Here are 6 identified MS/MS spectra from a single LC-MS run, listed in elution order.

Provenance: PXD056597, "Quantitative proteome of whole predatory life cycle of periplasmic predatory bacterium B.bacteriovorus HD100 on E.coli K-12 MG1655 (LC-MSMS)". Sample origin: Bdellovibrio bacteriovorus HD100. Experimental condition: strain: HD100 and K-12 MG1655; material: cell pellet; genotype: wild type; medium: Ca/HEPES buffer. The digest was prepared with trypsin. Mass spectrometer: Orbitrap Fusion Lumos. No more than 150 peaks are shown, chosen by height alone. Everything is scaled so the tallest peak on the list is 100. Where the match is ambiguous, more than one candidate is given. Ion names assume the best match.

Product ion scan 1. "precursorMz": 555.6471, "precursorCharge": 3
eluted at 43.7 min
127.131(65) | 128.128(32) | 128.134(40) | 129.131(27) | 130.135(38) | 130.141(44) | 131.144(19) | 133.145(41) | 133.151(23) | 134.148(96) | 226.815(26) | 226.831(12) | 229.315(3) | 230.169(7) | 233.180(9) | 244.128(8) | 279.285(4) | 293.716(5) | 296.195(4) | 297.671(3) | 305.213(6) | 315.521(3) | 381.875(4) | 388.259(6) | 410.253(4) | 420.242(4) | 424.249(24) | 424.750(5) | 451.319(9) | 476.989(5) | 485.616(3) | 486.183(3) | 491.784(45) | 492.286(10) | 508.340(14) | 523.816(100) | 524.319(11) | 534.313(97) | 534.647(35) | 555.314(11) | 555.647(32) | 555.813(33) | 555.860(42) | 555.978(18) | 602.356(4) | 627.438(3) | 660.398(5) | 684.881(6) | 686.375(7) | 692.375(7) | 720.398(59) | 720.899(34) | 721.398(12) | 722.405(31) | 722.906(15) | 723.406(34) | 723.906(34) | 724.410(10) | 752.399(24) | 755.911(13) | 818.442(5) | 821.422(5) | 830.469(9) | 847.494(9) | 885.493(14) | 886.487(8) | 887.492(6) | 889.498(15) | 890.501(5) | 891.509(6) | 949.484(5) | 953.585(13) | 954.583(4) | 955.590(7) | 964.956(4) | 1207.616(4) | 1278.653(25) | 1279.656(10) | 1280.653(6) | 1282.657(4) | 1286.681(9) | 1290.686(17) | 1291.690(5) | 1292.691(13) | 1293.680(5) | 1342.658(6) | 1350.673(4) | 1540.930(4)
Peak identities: 534.313: p-CH4SO+++; 134.148: reporter; 127.131: reporter; 130.141: reporter; 133.145: reporter; 128.134: reporter; 130.135: reporter; 534.647: p-CH4SO+++ iso1; 555.647: p+++; 128.128: reporter; 129.131: reporter; 424.249: b5++; 133.151: reporter; 131.144: reporter; 555.978: p+++ iso1; 508.340: y2+; 451.319: y1+; 830.469: b5-NH3+; 847.494: b5+; 305.213: tag ion; 818.442: y4+; 424.750: b5++ iso1; 602.356: b3-NH3+
Sequence: (tmtpro)-TGRLDYM(ox)GK(tmtpro)
Probability: 0.90
Order not fixed by the main ion series: T1-D5, Y6-M7

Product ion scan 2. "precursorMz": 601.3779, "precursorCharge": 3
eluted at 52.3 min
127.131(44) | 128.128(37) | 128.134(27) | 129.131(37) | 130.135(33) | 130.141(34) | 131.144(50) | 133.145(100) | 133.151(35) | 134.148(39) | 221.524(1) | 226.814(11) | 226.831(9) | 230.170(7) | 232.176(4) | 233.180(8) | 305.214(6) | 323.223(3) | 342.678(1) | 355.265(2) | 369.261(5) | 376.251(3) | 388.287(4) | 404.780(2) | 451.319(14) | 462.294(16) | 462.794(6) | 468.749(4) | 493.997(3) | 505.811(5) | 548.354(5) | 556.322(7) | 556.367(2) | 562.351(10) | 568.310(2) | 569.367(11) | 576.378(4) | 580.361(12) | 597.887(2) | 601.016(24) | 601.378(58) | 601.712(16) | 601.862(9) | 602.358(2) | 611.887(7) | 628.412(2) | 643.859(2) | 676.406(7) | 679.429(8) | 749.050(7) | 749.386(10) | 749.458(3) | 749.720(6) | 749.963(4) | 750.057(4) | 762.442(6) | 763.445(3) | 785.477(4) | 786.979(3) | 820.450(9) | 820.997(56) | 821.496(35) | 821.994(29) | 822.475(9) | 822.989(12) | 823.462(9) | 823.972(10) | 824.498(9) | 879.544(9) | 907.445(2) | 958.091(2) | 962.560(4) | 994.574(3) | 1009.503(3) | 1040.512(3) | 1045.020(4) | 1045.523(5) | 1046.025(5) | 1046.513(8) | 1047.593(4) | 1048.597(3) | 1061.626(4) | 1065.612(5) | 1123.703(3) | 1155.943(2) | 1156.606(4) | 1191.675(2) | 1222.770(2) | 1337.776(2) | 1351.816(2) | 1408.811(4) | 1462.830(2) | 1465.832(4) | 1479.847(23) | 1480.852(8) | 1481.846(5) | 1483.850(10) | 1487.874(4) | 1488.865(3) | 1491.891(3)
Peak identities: 133.145: reporter; 601.378: p+++; 131.144: reporter; 127.131: reporter; 134.148: reporter; 128.128: reporter; 129.131: reporter; 133.151: reporter; 130.141: reporter; 130.135: reporter; 128.134: reporter; 601.712: p+++ iso1; 462.294: b3++; 451.319: y1+; 580.361: y2+; 562.351: b5++; 879.544: y5+; 679.429: y3+; 611.887: b6++; 676.406: b7++; 305.214: tag ion; 462.794: b3++ iso1; 1065.612: y7+; 505.811: b4++; 369.261: b1++; 1047.593: y7-H2O+; 1123.703: b5+; 994.574: y6+; 1048.597: y7-H2O+ iso1; 1222.770: b6+; 1351.816: b7+; 404.780: b2++
Sequence: (tmtpro)-K(tmtpro)ADSLVEK(tmtpro)
Probability: 0.99
Order not fixed by the main ion series: none

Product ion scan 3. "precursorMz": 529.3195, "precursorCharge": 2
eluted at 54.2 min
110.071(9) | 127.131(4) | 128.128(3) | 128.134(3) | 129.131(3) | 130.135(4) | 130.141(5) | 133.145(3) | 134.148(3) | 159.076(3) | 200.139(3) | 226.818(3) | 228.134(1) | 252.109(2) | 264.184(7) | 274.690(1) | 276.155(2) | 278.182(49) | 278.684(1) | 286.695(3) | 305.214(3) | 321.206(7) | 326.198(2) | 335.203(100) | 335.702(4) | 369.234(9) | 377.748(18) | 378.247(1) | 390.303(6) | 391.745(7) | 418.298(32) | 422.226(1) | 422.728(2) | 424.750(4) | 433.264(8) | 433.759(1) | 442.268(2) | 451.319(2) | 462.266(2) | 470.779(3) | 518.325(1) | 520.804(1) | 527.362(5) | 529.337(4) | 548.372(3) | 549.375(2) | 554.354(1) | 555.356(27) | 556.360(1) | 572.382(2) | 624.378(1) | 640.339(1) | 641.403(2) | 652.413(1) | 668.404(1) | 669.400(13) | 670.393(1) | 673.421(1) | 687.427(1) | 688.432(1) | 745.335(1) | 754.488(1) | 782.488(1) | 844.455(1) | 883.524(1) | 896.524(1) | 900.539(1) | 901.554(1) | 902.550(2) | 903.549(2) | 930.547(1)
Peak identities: 418.298: b1+; 555.356: b2+; 669.400: b3+; 110.071: imm H; 433.264: b5-H2O++; 391.745: b4++; 390.303: a1+; 527.362: a2+; 130.141: reporter; 127.131: reporter; 130.135: reporter; 134.148: reporter; 129.131: reporter; 133.145: reporter; 128.128: reporter; 305.214: tag ion; 470.779: b6++; 128.134: reporter; 641.403: a3+; 462.266: b6-NH3++; 442.268: b5++; 276.155: y3+; 556.360: b2+ iso1; 433.759: b5-NH3++; 782.488: b4+; 640.339: y6+; 754.488: a4+; 520.804: p-NH3++; 883.524: b5+
Sequence: (tmtpro)-IHNITGV
Probability: 0.98
Order not fixed by the main ion series: none

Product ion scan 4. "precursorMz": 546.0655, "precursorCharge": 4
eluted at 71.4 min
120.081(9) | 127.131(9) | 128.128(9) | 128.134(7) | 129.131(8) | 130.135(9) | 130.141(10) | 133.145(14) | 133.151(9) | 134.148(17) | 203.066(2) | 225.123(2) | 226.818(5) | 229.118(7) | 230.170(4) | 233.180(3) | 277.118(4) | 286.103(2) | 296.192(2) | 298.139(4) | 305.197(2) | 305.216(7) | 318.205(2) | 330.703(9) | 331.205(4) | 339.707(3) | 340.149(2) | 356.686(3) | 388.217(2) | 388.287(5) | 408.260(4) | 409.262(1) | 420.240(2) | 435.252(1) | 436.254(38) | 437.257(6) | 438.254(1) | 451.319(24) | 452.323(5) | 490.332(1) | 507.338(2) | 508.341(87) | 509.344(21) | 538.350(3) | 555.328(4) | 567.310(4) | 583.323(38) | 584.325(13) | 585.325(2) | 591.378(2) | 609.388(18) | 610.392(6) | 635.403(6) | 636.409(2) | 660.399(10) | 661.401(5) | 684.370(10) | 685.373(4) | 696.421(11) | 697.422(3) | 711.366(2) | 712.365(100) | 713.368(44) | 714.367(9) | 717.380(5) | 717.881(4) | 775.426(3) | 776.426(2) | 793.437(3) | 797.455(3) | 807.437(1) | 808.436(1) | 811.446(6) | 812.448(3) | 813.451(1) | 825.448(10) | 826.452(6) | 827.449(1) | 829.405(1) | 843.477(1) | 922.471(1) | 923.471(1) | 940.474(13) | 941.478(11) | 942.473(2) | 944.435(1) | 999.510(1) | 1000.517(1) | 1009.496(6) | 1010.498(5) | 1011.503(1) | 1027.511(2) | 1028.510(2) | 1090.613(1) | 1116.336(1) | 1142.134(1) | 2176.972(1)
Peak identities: 451.319: y1+; 134.148: reporter; 133.145: reporter; 130.141: reporter; 127.131: reporter; 133.151: reporter; 130.135: reporter; 120.081: imm F; 128.128: reporter; 129.131: reporter; 128.134: reporter; 305.216: tag ion; 635.403: y3+; 717.380: b7++; 452.323: y1+ iso1; 717.881: b7++ iso1; 567.310: b2+; 538.350: y2+; 318.205: y3++; 636.409: y3+ iso1; 420.240: b1+; 944.435: b5+; 829.405: b4+
Sequence: (tmtpro)-DFFDDK(tmtpro)GLPSK(tmtpro)
Probability: 0.90
Order not fixed by the main ion series: F3-D4, K6-G7
Probable co-eluting peptide: (tmtpro)-MFELDSTGK(tmtpro) (3+), giving 508.341: y2+; 583.323: b2+; 609.388: y3+; 696.421: y4+; 712.365: b3+; 811.446: y5+; 825.448: b4+; 940.474: b5+; 1027.511: b6+

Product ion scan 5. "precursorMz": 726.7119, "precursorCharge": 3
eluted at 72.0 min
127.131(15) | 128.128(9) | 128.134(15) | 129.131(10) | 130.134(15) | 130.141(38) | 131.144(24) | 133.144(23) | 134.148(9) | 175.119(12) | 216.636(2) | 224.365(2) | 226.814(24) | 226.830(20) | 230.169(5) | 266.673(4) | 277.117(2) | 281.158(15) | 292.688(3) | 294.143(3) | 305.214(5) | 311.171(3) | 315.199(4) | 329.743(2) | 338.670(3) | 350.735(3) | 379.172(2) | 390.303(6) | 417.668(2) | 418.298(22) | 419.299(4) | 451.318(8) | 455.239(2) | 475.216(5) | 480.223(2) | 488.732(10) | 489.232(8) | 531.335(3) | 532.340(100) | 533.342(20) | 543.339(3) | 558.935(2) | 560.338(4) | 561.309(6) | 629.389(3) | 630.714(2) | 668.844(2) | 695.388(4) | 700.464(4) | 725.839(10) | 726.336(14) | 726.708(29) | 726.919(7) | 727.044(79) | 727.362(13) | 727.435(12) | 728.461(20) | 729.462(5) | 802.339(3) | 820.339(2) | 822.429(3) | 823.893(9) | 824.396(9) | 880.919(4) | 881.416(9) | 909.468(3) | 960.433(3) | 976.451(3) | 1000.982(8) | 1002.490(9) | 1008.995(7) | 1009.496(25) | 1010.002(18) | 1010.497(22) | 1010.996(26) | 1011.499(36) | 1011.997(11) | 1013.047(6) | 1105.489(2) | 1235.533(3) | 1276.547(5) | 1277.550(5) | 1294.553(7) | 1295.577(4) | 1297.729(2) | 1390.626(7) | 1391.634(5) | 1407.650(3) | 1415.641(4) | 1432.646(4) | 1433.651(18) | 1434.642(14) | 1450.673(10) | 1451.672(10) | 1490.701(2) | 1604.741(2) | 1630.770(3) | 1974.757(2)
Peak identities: 532.340: b2+; 130.141: reporter; 726.708: p+++; 131.144: reporter; 133.144: reporter; 418.298: b1+; 728.461: b4+; 533.342: b2+ iso1; 1433.651: y11-NH3+; 127.131: reporter; 281.158: y4++; 128.134: reporter; 130.134: reporter; 1434.642: y11-NH3+ iso1; 175.119: y1+; 1451.672: y11+ iso1; 129.131: reporter; 1450.673: y11+; 488.732: y7++; 128.128: reporter; 824.396: y13++ iso1; 134.148: reporter; 823.893: y13++; 489.232: y7++ iso1; 561.309: y4+; 390.303: a1+; 475.216: internal PTFE; 729.462: b4+ iso1; 305.214: tag ion; 700.464: a4+; 1432.646: y11-H2O+; 419.299: b1+ iso1; 880.919: y14++; 976.451: y7+; 338.670: y5++; 629.389: b3+; 311.171: internal NPV; 1235.533: y9-NH3+; 480.223: y7-NH3++; 1105.489: y8+; 216.636: y3++; 277.117: internal FE
Sequence: (tmtpro)-INPVPTFEWNDETRR
Probability: 0.99
Order not fixed by the main ion series: P5-F7, W9-N10, T13-R14

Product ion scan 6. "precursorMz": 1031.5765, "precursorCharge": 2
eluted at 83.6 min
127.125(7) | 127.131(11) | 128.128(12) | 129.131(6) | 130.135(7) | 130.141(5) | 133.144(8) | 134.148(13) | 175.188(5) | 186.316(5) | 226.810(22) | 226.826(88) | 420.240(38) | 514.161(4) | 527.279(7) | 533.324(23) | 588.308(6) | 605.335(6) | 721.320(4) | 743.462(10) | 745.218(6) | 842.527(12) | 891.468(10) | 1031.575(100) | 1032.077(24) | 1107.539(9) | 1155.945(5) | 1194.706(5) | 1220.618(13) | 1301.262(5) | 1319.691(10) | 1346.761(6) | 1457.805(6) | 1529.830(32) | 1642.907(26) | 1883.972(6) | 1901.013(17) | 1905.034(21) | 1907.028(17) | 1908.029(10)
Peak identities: 1031.575: p++; 420.240: b1+; 1529.830: y14+; 1642.907: y15+; 1032.077: p++ iso1; 533.324: b2+; 134.148: reporter; 1220.618: y11+; 842.527: b5+; 128.128: reporter; 127.131: reporter; 743.462: b4+; 1319.691: y12+; 891.468: y8+; 1107.539: y10+; 133.144: reporter; 127.125: reporter; 130.135: reporter; 129.131: reporter; 1457.805: b11+; 588.308: y5-NH3+; 605.335: y5+; 130.141: reporter
Sequence: (tmtpro)-DLPLVLSESAQPIGYR
Probability: 0.90
Order not fixed by the main ion series: P3-L4, S7-E8, S9-Q11, P12-R16